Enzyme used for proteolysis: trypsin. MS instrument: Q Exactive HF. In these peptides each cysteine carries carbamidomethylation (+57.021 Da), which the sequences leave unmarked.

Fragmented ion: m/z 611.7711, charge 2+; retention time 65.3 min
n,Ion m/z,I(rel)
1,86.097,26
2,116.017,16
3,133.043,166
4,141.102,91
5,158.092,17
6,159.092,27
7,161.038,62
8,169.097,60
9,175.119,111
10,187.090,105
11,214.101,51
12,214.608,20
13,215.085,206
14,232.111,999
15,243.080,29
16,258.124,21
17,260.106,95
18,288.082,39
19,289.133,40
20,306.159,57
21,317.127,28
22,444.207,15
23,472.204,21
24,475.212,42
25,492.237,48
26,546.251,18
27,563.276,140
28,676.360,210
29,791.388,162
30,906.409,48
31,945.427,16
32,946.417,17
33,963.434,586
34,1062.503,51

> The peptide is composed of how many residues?
10 residues long.

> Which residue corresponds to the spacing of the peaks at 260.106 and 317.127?
For a gap of 57.021, the match is glycine (G), with residue mass 57.021.

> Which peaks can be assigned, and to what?
y_1 +R = 175.119 | y_2 +M = 306.159 | y_3 +W = 492.237 | y_4 +A = 563.276 | y_5 +I = 676.360 | y_6 +D = 791.388 | y_7 +D = 906.409 | y_8 +G = 963.434 | y_9 +V = 1062.503 | b_2 +CV = 260.106 | b_3 +G = 317.127 | y_1-NH3 = 158.092 | y_3-NH3 = 475.212 | y_4-NH3 = 546.251 | y_8-H2O = 945.427 | y_8-NH3 = 946.417 | a_1 = 133.043 | a_2 = 232.111 | a_3 = 289.133 | AW internal = 258.124 | GDD internal = 288.082 | imm(L/I) = 86.097 | imm(W) = 159.092

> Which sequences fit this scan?
CVGDDIAWMR 99%